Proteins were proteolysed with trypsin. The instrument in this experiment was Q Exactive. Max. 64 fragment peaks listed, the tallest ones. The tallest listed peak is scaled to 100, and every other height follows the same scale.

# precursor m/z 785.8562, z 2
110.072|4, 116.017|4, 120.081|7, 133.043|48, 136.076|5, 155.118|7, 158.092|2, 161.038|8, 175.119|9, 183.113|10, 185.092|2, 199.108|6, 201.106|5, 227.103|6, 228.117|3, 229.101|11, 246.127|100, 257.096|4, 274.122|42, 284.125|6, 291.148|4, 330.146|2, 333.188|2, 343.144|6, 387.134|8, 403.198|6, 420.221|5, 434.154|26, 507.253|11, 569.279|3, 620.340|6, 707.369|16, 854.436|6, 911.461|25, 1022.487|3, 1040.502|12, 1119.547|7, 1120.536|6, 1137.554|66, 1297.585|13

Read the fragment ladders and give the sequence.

The precursor's neutral mass is 1569.698 Da, given m/z 785.8562 and charge 2+.

Series: y; read from: C-terminus; start: water plus a proton (19.018):
y1 175.119: +156.101 = R
y3 333.188: +158.069 = maybe A + S, or G + T; order not shown
y4 420.221: +87.033 = S
y5 507.253: +87.032 = S
y6 620.340: +113.087 = L/I
y7 707.369: +87.029 = S
y8 854.436: +147.067 = F
y9 911.461: +57.025 = G
y10 1040.502: +129.041 = E
y11 1137.554: +97.052 = P
y12 1297.585: +160.031 = C(+57.02)
Step from the final y ion to the whole peptide (MH+): 273.12 = maybe C(+57.02) + L/I, or S + W; order not shown

The b series goes from the N-terminus, and its starting value is a proton (1.007):
b2 274.122: +273.115 = maybe C(+57.02) + L/I, or S + W; order not shown
b3 434.154: +160.032 = C(+57.02)

The steps fix (273.115 Da)C(cam)PEGFSLSS(158.069 Da)R, where a mass stands for residues that they leave open. Leu and Ile weigh the same, so both are written L.

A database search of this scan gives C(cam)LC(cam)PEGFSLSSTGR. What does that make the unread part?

Gap 273.115 -> C(cam)L (273.115)
Gap 158.069 -> TG (158.069)
The whole peptide comes to 1569.692 Da, against 1569.698 measured.

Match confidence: 99%
Labelled peaks:
175.119 → y1
333.188 → y3
420.221 → y4
507.253 → y5
620.340 → y6
707.369 → y7
854.436 → y8
911.461 → y9
1040.502 → y10
1137.554 → y11
569.279 → y11(2+)
1297.585 → y12
274.122 → b2
434.154 → b3
158.092 → y1-NH3
403.198 → y4-NH3
1022.487 → y10-H2O
1119.547 → y11-H2O
1120.536 → y11-NH3
133.043 → a1
246.127 → a2
199.108 → int. PE-CO
227.103 → int. PE
284.125 → int. PEG
387.134 → int. C(cam)PE
120.081 → imm. F